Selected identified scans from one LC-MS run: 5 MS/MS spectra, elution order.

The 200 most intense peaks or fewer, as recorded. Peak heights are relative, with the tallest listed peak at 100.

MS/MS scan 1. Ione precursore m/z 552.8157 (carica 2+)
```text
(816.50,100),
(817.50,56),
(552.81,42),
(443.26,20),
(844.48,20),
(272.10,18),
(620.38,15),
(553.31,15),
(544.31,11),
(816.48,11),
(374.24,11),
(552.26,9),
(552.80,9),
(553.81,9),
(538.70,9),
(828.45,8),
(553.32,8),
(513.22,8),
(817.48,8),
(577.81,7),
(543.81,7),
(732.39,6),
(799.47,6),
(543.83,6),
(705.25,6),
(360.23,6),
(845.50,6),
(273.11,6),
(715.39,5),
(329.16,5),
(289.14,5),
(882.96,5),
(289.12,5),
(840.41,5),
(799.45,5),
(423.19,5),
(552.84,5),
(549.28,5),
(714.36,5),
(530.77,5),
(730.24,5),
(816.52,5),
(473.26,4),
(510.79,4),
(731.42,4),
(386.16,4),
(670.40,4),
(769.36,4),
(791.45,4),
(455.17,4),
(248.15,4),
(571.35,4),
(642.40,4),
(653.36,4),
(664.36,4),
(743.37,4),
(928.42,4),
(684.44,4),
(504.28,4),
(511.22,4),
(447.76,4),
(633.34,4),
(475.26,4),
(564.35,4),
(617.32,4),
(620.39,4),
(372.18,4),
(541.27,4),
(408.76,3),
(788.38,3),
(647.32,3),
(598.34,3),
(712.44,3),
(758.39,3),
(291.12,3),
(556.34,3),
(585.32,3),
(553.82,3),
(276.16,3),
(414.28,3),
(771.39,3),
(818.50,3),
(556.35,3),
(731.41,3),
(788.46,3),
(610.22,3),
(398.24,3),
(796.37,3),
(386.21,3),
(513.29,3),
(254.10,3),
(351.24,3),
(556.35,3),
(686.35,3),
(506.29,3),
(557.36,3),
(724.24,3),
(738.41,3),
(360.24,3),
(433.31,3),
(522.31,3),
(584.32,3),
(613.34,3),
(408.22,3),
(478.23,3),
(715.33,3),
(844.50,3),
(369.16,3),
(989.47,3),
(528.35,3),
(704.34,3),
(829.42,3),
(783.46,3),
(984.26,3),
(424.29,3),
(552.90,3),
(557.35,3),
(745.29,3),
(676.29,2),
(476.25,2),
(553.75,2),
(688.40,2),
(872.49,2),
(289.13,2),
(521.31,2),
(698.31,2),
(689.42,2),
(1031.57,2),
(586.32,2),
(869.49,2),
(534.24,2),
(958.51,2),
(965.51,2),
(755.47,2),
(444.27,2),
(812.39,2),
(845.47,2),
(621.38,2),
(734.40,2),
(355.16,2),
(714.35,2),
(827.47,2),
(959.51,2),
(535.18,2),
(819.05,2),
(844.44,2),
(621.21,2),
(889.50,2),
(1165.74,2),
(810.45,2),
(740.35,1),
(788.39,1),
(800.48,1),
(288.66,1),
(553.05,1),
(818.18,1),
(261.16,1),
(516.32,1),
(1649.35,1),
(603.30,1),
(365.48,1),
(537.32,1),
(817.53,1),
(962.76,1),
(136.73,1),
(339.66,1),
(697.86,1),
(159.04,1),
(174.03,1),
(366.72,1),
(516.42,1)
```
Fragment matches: 261.16 y2, 374.24 y3, 521.31 y4, 620.38 y5, 360.23 y6^2, 816.50 y7, 408.76 y7^2, 289.14 b2, 584.32 b5, 844.48 b7, 958.51 b8, 504.28 y4-17, 799.47 y7-17, 369.16 b3-17, 714.36 b6-17, 816.48 a7, 543.81 parent-18^2, 544.31 parent-17^2, 424.29 internal KPVV, 556.35 internal PVVFI, 670.40 internal PVVFIN, 817.48 a7 iso1, 817.50 y7 iso1, 959.51 b8 iso1
Peptide: C(cam)KPVVFINK
Conf.: 0.98
Molecular formula: C51H85N13O12S

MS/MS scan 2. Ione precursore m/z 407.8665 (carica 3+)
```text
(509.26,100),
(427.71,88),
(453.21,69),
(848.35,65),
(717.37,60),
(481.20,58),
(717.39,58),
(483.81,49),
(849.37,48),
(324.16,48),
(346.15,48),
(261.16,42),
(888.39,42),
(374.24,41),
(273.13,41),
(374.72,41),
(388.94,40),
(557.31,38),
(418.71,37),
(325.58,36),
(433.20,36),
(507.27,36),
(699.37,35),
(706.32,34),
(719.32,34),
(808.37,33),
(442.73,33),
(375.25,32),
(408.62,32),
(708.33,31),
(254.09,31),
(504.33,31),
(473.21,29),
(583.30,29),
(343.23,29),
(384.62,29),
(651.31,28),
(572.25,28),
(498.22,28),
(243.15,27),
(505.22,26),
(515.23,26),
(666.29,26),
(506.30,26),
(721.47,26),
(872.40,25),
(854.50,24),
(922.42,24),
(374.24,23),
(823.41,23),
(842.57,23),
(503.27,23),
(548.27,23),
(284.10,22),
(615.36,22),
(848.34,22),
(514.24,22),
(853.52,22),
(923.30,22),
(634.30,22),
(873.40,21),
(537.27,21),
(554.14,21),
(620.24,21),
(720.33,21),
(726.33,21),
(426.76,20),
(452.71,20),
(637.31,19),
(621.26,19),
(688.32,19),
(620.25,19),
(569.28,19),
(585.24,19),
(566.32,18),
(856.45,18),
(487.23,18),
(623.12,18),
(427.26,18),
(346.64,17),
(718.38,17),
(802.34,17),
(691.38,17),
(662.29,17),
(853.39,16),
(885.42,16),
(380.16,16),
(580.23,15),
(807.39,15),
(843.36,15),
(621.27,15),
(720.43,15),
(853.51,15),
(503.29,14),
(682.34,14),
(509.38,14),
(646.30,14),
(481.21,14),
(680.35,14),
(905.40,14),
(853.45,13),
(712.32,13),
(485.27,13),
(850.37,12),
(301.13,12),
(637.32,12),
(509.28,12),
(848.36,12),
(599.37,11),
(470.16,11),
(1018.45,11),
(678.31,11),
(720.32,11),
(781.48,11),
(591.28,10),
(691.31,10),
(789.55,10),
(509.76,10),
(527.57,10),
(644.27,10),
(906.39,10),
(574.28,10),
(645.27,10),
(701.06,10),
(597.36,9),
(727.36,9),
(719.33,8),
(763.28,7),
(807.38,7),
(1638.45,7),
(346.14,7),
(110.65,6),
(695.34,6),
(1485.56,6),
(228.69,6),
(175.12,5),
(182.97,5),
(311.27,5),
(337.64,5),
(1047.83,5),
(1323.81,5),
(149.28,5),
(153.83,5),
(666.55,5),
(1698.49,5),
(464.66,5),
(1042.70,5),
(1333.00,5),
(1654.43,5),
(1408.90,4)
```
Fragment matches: 374.24 y4, 503.29 y5, 717.37 y7, 427.71 y8^2, 509.26 y9^2, 505.22 b4, 620.25 b5, 719.32 b6, 848.35 b7, 1018.45 b9, 243.15 y3-18, 485.27 y5-18, 699.37 y7-18, 418.71 y8-18^2, 574.28 y10-17^2, 509.76 y9^2 iso1, 718.38 y7 iso1, 720.32 b6 iso1
Peptide: GFYHDVEIGGK
Conf.: 0.99
Molecular formula: C56H80N14O17

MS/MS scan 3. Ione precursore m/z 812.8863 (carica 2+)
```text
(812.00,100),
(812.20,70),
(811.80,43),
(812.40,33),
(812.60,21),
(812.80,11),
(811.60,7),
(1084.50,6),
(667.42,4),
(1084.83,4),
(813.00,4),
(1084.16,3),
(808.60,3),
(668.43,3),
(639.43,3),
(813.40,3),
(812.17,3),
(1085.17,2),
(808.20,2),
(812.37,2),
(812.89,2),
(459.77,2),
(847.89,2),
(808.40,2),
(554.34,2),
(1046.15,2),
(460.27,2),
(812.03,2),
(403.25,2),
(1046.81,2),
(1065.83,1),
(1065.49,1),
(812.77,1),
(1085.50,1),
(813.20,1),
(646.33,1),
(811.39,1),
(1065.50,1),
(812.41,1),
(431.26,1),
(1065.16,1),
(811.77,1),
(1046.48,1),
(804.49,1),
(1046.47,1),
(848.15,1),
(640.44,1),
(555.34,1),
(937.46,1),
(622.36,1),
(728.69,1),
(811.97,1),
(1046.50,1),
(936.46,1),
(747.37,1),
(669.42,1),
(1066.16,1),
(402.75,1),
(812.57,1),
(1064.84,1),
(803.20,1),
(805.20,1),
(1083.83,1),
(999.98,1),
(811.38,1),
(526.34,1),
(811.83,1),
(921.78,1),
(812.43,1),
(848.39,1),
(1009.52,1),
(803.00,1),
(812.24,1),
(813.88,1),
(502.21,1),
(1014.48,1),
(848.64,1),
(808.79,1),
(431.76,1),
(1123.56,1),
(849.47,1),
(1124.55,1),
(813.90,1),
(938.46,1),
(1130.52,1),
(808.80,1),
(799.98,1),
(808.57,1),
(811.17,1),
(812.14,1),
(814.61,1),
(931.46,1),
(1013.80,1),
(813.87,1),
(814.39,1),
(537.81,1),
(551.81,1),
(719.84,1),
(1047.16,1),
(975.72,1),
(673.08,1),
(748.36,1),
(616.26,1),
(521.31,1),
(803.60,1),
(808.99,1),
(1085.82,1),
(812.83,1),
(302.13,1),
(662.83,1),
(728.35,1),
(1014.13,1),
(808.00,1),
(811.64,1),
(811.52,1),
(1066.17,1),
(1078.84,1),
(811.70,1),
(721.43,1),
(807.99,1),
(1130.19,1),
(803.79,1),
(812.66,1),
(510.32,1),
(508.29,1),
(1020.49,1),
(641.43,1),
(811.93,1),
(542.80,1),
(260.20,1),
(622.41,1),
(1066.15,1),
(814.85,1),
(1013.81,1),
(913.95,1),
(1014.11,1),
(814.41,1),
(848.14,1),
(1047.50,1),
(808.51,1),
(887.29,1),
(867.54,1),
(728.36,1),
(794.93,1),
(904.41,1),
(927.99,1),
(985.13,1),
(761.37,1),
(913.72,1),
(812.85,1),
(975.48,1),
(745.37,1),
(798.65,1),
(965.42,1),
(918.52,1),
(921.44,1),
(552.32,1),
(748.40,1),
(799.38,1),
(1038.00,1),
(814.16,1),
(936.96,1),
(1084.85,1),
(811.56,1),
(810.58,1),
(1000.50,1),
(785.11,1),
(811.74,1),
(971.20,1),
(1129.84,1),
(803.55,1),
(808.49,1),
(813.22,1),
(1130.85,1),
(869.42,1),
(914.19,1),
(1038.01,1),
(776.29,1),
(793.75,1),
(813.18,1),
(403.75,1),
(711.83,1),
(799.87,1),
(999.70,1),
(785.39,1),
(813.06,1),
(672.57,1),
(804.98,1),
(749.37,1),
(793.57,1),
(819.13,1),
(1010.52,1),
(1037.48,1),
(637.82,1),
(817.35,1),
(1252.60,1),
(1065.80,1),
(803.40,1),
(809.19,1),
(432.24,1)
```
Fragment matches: 260.20 y2, 521.31 y4, 622.36 y5, 721.43 y6, 849.47 y7, 1009.52 y8, 1123.56 y9, 1252.60 y10, 719.84 y12^2, 302.13 b3, 502.21 b5, 616.26 b6, 776.29 b7, 812.89 parent^2, 1010.52 y8 iso1, 1124.55 y9 iso1
Peptide: SVDAENC(cam)QVTNFIK
Conf.: 0.90
Molecular formula: C68H109N19O25S

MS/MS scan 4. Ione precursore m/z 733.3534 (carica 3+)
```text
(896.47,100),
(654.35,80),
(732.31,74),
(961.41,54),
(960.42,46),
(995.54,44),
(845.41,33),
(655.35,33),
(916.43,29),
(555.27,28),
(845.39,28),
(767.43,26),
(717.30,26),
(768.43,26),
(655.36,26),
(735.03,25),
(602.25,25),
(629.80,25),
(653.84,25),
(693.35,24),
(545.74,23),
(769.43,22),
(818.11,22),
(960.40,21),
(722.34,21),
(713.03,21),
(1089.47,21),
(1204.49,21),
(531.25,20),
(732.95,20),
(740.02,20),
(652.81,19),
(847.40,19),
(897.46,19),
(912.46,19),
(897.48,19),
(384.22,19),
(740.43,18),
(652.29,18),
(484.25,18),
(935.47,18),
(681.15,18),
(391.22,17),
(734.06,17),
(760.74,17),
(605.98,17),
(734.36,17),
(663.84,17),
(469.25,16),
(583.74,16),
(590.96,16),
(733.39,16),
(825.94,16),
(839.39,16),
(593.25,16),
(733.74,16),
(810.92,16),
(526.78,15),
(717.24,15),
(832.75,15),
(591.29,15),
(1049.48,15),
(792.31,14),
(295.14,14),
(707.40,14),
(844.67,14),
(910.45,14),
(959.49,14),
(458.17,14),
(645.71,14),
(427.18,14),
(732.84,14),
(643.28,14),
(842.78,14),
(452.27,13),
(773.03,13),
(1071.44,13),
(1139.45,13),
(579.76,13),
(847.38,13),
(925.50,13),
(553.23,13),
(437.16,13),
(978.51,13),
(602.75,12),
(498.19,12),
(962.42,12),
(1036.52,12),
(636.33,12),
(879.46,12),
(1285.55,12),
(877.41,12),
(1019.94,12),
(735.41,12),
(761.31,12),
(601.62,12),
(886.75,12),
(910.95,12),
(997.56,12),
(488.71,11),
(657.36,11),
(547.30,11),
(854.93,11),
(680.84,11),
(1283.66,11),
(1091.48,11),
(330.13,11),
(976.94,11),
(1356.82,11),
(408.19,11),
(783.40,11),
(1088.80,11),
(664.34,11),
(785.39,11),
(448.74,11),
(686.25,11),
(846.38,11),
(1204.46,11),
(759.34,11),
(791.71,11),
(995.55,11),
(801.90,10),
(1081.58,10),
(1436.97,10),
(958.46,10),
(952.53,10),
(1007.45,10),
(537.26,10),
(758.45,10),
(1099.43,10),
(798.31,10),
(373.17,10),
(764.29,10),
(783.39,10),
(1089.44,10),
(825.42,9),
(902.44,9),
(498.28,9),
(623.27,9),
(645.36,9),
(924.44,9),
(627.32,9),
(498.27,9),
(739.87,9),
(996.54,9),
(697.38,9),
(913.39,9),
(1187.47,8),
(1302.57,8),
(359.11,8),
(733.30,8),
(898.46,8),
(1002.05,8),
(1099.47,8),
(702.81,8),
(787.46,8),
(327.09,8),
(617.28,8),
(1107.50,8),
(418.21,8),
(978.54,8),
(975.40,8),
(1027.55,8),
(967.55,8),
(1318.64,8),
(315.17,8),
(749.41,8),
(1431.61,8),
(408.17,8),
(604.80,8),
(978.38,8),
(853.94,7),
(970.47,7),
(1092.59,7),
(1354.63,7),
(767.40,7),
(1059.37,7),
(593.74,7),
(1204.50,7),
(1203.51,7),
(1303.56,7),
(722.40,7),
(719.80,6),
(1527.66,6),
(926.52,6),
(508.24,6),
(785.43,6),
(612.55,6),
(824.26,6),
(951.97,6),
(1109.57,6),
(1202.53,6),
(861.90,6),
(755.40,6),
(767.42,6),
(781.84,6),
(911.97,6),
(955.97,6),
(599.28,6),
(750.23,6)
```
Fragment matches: 617.28 y5, 845.39 y7, 960.42 y8, 1089.47 y9, 1203.51 y10, 602.25 y10^2, 1302.57 y11, 1431.61 y12, 555.27 b6, 654.35 b7, 767.43 b8, 896.47 b9, 995.54 b10, 1109.57 b11, 484.25 y4-18, 599.28 y5-18, 1071.44 y9-18, 593.25 y10-18^2, 593.74 y10-17^2, 1285.55 y11-17, 643.28 y11-17^2, 1527.66 y13-17, 537.26 b6-18, 636.33 b7-18, 749.41 b8-18, 967.55 a10, 1081.58 a11, 602.75 y10^2 iso1, 655.35 b7 iso1, 846.38 y7 iso1, 897.48 b9 iso1, 996.54 b10 iso1, 1303.56 y11 iso1
Peptide: APISGEVIEVNEDLDDEPEK
Conf.: 0.90
Molecular formula: C93H148N22O39

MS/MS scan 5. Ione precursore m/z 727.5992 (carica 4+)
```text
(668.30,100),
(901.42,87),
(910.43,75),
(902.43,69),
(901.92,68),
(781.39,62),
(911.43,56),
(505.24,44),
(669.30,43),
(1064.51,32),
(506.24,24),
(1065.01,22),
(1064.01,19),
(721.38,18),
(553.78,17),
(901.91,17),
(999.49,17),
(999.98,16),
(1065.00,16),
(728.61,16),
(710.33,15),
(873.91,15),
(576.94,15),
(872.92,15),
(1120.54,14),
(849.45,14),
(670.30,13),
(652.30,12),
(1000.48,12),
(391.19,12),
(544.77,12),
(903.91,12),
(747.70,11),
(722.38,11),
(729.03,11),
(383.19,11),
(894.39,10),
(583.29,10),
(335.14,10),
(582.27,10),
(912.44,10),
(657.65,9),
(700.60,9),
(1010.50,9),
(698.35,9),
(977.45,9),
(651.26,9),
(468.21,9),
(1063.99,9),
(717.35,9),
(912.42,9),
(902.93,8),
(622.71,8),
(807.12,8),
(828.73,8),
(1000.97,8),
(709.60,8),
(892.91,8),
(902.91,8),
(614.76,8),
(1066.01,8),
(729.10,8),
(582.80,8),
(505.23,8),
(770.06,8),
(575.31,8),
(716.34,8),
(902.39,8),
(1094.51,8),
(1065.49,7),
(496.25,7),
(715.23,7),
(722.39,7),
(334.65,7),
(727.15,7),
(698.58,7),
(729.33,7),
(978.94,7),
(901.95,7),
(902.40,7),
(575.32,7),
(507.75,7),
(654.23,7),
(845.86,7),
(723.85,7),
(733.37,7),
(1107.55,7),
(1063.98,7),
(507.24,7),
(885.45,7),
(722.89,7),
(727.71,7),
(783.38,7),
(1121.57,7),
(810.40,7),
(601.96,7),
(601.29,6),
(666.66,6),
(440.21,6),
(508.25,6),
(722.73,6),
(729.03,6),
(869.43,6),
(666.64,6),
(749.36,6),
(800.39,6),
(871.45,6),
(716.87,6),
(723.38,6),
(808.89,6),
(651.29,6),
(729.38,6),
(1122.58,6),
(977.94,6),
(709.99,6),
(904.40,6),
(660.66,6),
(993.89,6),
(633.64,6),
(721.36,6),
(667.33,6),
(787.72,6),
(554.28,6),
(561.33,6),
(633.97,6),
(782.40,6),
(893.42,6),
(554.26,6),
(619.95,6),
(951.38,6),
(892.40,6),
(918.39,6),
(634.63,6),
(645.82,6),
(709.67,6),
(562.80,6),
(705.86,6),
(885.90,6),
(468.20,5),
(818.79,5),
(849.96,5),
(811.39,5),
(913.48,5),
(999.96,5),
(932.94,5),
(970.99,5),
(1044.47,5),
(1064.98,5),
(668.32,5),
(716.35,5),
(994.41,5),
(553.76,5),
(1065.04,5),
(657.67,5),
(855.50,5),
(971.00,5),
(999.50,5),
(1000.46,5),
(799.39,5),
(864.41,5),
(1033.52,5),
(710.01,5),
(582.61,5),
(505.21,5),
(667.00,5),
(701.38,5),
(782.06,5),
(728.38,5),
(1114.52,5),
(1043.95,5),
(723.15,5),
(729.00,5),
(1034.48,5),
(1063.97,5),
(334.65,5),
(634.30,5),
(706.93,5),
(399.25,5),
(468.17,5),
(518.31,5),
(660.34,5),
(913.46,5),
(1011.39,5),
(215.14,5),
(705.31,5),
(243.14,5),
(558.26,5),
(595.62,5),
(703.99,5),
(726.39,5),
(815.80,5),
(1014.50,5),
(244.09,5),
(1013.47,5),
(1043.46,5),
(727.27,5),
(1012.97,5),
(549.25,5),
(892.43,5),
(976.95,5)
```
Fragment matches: 391.19 y3, 505.24 y4, 668.30 y5, 334.65 y5^2, 781.39 y6, 910.43 y7, 553.78 y9^2, 583.29 y15^3, 721.38 b6, 716.34 b11^2, 872.92 b14^2, 582.27 b14^3, 901.42 b15^2, 601.29 b15^3, 633.64 b16^3, 999.49 b17^2, 666.66 b17^3, 1063.99 b18^2, 709.67 b18^3, 1120.54 b19^2, 892.40 y7-18, 496.25 y8-18^2, 544.77 y9-18^2, 799.39 b13-18^2, 864.41 b14-17^2, 892.91 b15-17^2, 506.24 y4 iso1, 507.24 y4 iso2, 633.97 b16^3 iso1, 634.30 b16^3 iso2, 667.00 b17^3 iso1, 667.33 b17^3 iso2, 669.30 y5 iso1, 670.30 y5 iso2, 710.01 b18^3 iso1, 722.38 b6 iso1, 782.40 y6 iso1, 893.42 b15-17^2 iso1, 901.92 b15^2 iso1, 911.43 y7 iso1
Peptide: RGNVFFYEFRDPSEGPVELYNSER
Conf.: 0.90
Molecular formula: C131H187N35O41

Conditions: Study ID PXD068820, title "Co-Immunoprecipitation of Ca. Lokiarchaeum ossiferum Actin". Source species: Candidatus Lokiarchaeum ossiferum. Recorded for this sample: material: formaldehyde-crosslinked cell lysate; treatment: anti-Lokiactin antibody pull-down; extract: immunoprecipitation, on-bead digest. Digestion of the proteins employed trypsin. Spectra from timsTOF HT.